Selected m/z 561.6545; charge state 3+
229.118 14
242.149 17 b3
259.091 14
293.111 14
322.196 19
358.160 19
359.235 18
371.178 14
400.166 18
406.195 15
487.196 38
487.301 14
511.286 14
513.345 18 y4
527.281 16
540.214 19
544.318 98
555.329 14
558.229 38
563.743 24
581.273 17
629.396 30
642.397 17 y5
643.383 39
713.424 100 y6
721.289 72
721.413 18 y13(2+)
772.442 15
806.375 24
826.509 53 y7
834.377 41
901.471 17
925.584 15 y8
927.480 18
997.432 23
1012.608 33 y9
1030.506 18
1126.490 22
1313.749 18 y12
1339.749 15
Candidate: AGLQGLMSVLAEIRPK (very high, 99%)
Elemental formula: C74H131N21O21S | Mass error: -7.9 ppm | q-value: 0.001 | Organism: Rattus norvegicus | Precursor neutral mass: 1681.942 Da | Peptide ends: one end was not made by the enzyme

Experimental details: Derived from Rattus norvegicus. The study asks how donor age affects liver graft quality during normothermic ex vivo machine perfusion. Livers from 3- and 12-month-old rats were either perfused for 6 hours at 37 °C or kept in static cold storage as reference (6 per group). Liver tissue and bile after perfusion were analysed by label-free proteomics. Experimental condition: strain: Sprague-Dawley; material: liver tissue. For digestion, trypsin was used. The spectra were recorded on impact II.